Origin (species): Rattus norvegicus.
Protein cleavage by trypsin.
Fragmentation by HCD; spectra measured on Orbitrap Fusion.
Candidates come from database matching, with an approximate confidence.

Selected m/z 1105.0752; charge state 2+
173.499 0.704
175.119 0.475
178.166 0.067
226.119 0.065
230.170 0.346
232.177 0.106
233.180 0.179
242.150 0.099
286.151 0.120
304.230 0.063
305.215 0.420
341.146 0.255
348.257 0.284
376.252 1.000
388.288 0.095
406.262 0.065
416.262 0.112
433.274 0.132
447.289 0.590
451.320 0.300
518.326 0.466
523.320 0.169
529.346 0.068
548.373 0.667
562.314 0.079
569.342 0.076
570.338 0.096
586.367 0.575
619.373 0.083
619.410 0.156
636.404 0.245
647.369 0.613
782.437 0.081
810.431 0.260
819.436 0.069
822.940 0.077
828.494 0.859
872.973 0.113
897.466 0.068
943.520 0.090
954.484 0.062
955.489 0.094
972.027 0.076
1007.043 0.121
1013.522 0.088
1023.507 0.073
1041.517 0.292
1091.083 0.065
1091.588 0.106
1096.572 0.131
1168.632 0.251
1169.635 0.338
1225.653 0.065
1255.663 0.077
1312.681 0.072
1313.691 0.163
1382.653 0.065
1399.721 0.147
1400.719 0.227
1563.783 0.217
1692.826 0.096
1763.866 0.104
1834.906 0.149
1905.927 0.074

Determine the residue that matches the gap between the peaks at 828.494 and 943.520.
With a residue mass of 115.027, aspartate (D) matches the gap of 115.026.

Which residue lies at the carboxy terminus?
Arginine, i.e. R.

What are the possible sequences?
[TMTpro]-AAAEYSGSPGADLEGLLQR (confidence 0.99)

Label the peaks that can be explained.
175.119: y1
226.119: PGA internal
242.150: LQ internal
286.151: y2-NH3
305.215: cleaved tag
341.146: PGAD internal
348.257: a1
376.252: b1
416.262: y3
447.289: b2
518.326: b3
529.346: y4
569.342: y5-NH3
586.367: y5
619.373: a4
647.369: b4
782.437: a5
810.431: b5
828.494: y7
897.466: b6
943.520: y8
954.484: b7
1013.522: a8
1023.507: b8-H2O
1041.517: b8
1096.572: precursor-NH3^2+
1168.632: y11
1169.635: y11 13C
1255.663: y12
1312.681: y13
1399.721: y14
1400.719: y14 13C

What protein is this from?
2-oxoglutarate and iron-dependent oxygenase domain containing 2 (Ogfod2, A0ABK0LFE4), residues 110 to 128.

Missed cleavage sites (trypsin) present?
No missed cleavages.